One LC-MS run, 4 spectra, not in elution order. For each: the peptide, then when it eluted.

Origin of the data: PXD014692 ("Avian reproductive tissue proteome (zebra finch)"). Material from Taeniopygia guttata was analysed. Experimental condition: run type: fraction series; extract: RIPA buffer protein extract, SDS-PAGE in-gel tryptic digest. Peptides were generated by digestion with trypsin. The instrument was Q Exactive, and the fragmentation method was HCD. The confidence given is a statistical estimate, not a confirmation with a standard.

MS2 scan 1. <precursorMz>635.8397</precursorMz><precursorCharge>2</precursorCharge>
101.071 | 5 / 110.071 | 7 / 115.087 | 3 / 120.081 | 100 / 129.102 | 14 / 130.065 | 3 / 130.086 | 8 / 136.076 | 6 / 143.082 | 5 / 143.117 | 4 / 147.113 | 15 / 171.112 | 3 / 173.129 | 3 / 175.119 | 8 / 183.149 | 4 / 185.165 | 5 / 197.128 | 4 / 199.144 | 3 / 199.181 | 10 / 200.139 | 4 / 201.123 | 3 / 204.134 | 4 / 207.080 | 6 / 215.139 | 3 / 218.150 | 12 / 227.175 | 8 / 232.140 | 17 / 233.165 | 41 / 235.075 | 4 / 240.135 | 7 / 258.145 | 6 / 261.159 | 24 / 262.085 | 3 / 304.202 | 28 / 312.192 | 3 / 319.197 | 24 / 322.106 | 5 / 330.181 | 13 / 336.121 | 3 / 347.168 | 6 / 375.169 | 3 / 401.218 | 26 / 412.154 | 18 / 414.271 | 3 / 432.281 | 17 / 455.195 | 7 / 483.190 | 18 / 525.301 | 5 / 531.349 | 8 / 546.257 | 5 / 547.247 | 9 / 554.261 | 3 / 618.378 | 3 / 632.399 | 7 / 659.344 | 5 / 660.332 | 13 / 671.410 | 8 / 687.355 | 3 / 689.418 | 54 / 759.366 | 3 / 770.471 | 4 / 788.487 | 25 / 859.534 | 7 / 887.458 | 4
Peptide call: FLC[Trioxidation]AVGTVLTAK [fairly confident]
Peak identities:
101.071 | 5 = ? / 110.071 | 7 = ? / 115.087 | 3 = ? / 120.081 | 100 = imm. F / 129.102 | 14 = y1-H2O / 130.065 | 3 = ? / 130.086 | 8 = y1-NH3 / 136.076 | 6 = ? / 143.082 | 5 = ? / 143.117 | 4 = int AV-CO / 147.113 | 15 = y1 / 171.112 | 3 = int AV / 173.129 | 3 = ? / 175.119 | 8 = ? / 183.149 | 4 = ? / 185.165 | 5 = ? / 197.128 | 4 = int LT-H2O / 199.144 | 3 = ? / 199.181 | 10 = ? / 200.139 | 4 = y2-H2O / 201.123 | 3 = y2-NH3 / 204.134 | 4 = ? / 207.080 | 6 = ? / 215.139 | 3 = int LT / 218.150 | 12 = y2 / 227.175 | 8 = ? / 232.140 | 17 = ? / 233.165 | 41 = a2 / 235.075 | 4 = ? / 240.135 | 7 = int VGT-H2O / 258.145 | 6 = int VGT / 261.159 | 24 = b2 / 262.085 | 3 = ? / 304.202 | 28 = ? / 312.192 | 3 = ? / 319.197 | 24 = y3 / 322.106 | 5 = int C[Trioxidation]AV / 330.181 | 13 = ? / 336.121 | 3 = int LC[Trioxidation]A / 347.168 | 6 = ? / 375.169 | 3 = ? / 401.218 | 26 = ? / 412.154 | 18 = b3 / 414.271 | 3 = y4-H2O / 432.281 | 17 = y4 / 455.195 | 7 = a4 / 483.190 | 18 = b4 / 525.301 | 5 = ? / 531.349 | 8 = y5 / 546.257 | 5 = ? / 547.247 | 9 = ? / 554.261 | 3 = ? / 618.378 | 3 = ? / 632.399 | 7 = y6 / 659.344 | 5 = ? / 660.332 | 13 = ? / 671.410 | 8 = y7-H2O / 687.355 | 3 = ? / 689.418 | 54 = y7 / 759.366 | 3 = ? / 770.471 | 4 = y8-H2O / 788.487 | 25 = y8 / 859.534 | 7 = ? / 887.458 | 4 = ?
Elution time: 183.8 minutes

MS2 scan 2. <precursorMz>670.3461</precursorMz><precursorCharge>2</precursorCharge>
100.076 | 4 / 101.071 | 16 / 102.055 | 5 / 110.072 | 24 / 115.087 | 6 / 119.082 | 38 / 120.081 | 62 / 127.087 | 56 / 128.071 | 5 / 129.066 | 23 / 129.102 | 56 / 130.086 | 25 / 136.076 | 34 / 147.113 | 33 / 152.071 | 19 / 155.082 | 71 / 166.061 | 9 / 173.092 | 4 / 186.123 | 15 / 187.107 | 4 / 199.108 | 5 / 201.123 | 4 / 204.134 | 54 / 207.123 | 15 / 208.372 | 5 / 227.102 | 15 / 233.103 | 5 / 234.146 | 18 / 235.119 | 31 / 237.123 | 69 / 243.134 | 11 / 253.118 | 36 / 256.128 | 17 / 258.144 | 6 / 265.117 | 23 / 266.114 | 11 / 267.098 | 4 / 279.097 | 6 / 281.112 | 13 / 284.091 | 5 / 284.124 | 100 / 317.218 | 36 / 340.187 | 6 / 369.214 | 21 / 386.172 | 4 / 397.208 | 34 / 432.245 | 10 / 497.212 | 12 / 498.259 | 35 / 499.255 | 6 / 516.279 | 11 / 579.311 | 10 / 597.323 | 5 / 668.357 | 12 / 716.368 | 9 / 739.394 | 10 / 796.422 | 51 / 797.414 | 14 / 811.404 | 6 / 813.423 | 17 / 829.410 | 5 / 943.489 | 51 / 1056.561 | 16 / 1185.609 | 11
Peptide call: GPELFGAAVTYSK [confident]
Peak identities:
100.076 | 4 = ? / 101.071 | 16 = int GA-CO / 102.055 | 5 = imm. E / 110.072 | 24 = ? / 115.087 | 6 = ? / 119.082 | 38 = ? / 120.081 | 62 = imm. F / 127.087 | 56 = a2 / 128.071 | 5 = ? / 129.066 | 23 = int GA / 129.102 | 56 = y1-H2O / 130.086 | 25 = y1-NH3 / 136.076 | 34 = imm. Y / 147.113 | 33 = y1 / 152.071 | 19 = ? / 155.082 | 71 = b2 / 166.061 | 9 = ? / 173.092 | 4 = ? / 186.123 | 15 = ? / 187.107 | 4 = ? / 199.108 | 5 = int PE-CO / 201.123 | 4 = int VT / 204.134 | 54 = ? / 207.123 | 15 = ? / 208.372 | 5 = ? / 227.102 | 15 = int PE / 233.103 | 5 = ? / 234.146 | 18 = y2 / 235.119 | 31 = ? / 237.123 | 69 = int TY-CO / 243.134 | 11 = int EL / 253.118 | 36 = ? / 256.128 | 17 = a3 / 258.144 | 6 = ? / 265.117 | 23 = int TY / 266.114 | 11 = b3-H2O / 267.098 | 4 = ? / 279.097 | 6 = ? / 281.112 | 13 = ? / 284.091 | 5 = ? / 284.124 | 100 = b3 / 317.218 | 36 = ? / 340.187 | 6 = int PEL / 369.214 | 21 = a4 / 386.172 | 4 = ? / 397.208 | 34 = b4 / 432.245 | 10 = ? / 497.212 | 12 = ? / 498.259 | 35 = y4 / 499.255 | 6 = ? / 516.279 | 11 = ? / 579.311 | 10 = y5-H2O / 597.323 | 5 = y5 / 668.357 | 12 = y6 / 716.368 | 9 = ? / 739.394 | 10 = y7 / 796.422 | 51 = y8 / 797.414 | 14 = ? / 811.404 | 6 = ? / 813.423 | 17 = ? / 829.410 | 5 = ? / 943.489 | 51 = b10 / 1056.561 | 16 = y10 / 1185.609 | 11 = y11
Elution time: 104.6 minutes

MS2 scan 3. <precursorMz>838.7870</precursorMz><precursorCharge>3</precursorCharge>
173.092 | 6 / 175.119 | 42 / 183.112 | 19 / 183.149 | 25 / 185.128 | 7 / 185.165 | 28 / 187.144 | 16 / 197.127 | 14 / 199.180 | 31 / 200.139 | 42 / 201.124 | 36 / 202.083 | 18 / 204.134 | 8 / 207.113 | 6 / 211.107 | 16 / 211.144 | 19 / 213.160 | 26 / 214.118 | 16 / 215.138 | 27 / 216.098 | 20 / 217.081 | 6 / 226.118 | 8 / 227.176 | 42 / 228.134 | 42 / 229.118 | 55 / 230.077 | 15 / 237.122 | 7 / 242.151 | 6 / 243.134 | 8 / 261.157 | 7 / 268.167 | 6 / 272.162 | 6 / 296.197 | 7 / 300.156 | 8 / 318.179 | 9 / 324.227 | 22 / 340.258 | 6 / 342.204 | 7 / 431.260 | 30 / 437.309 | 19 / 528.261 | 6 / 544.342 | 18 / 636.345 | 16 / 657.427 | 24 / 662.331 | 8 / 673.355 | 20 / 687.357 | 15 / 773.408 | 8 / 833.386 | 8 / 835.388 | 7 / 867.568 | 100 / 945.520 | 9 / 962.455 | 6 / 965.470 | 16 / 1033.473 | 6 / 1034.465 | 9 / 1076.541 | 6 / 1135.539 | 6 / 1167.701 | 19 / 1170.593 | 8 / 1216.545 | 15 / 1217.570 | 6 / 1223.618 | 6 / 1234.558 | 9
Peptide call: VELN[Deamidated]ALM[Oxidation]TDETISNVPILILGNK [fairly confident]
Peak identities:
173.092 | 6 = ? / 175.119 | 42 = ? / 183.112 | 19 = ? / 183.149 | 25 = ? / 185.128 | 7 = ? / 185.165 | 28 = ? / 187.144 | 16 = ? / 197.127 | 14 = ? / 199.180 | 31 = ? / 200.139 | 42 = ? / 201.124 | 36 = a2 / 202.083 | 18 = ? / 204.134 | 8 = ? / 207.113 | 6 = ? / 211.107 | 16 = b2-H2O / 211.144 | 19 = ? / 213.160 | 26 = ? / 214.118 | 16 = ? / 215.138 | 27 = ? / 216.098 | 20 = ? / 217.081 | 6 = ? / 226.118 | 8 = ? / 227.176 | 42 = ? / 228.134 | 42 = ? / 229.118 | 55 = b2 / 230.077 | 15 = ? / 237.122 | 7 = ? / 242.151 | 6 = ? / 243.134 | 8 = ? / 261.157 | 7 = y2 / 268.167 | 6 = ? / 272.162 | 6 = ? / 296.197 | 7 = ? / 300.156 | 8 = int LN[Deamidated]A / 318.179 | 9 = y3 / 324.227 | 22 = int PIL / 340.258 | 6 = int ILI / 342.204 | 7 = b3 / 431.260 | 30 = y4 / 437.309 | 19 = int PILI / 528.261 | 6 = b5 / 544.342 | 18 = y5 / 636.345 | 16 = ? / 657.427 | 24 = y6 / 662.331 | 8 = ? / 673.355 | 20 = ? / 687.357 | 15 = ? / 773.408 | 8 = ? / 833.386 | 8 = ? / 835.388 | 7 = ? / 867.568 | 100 = y8 / 945.520 | 9 = ? / 962.455 | 6 = ? / 965.470 | 16 = ? / 1033.473 | 6 = ? / 1034.465 | 9 = ? / 1076.541 | 6 = ? / 1135.539 | 6 = ? / 1167.701 | 19 = y11 / 1170.593 | 8 = ? / 1216.545 | 15 = b11-H2O / 1217.570 | 6 = ? / 1223.618 | 6 = ? / 1234.558 | 9 = b11
Elution time: 197.9 minutes

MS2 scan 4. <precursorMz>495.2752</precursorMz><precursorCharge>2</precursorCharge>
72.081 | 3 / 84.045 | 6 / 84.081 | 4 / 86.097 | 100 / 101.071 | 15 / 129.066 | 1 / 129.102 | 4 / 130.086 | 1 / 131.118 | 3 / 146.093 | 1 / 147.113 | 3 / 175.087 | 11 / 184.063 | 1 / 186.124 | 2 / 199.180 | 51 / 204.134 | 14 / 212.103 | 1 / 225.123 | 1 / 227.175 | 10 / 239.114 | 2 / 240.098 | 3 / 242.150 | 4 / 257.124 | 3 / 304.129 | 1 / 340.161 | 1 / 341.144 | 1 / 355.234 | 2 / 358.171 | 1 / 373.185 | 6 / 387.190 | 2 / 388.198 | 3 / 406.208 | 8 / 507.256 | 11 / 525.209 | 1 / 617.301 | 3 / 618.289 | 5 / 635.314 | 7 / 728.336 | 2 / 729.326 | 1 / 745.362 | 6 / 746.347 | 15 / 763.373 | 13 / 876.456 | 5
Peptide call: LLQQTW[Oxidation]GK [fairly confident]
Peak identities:
72.081 | 3 = ? / 84.045 | 6 = imm. Q-NH3 / 84.081 | 4 = imm. K-NH3 / 86.097 | 100 = imm. L/I / 101.071 | 15 = imm. Q / 129.066 | 1 = ? / 129.102 | 4 = y1-H2O / 130.086 | 1 = y1-NH3 / 131.118 | 3 = ? / 146.093 | 1 = ? / 147.113 | 3 = y1 / 175.087 | 11 = ? / 184.063 | 1 = ? / 186.124 | 2 = y2-H2O / 199.180 | 51 = a2 / 204.134 | 14 = y2 / 212.103 | 1 = ? / 225.123 | 1 = ? / 227.175 | 10 = b2 / 239.114 | 2 = ? / 240.098 | 3 = ? / 242.150 | 4 = int LQ / 257.124 | 3 = int QQ / 304.129 | 1 = int TW[Oxidation] / 340.161 | 1 = int QQT-H2O / 341.144 | 1 = ? / 355.234 | 2 = b3 / 358.171 | 1 = int QQT / 373.185 | 6 = y6-H2O^2 / 387.190 | 2 = ? / 388.198 | 3 = y3-H2O / 406.208 | 8 = y3 / 507.256 | 11 = y4 / 525.209 | 1 = ? / 617.301 | 3 = y5-H2O / 618.289 | 5 = y5-NH3 / 635.314 | 7 = y5 / 728.336 | 2 = ? / 729.326 | 1 = ? / 745.362 | 6 = y6-H2O / 746.347 | 15 = y6-NH3 / 763.373 | 13 = y6 / 876.456 | 5 = y7
Elution time: 44.4 minutes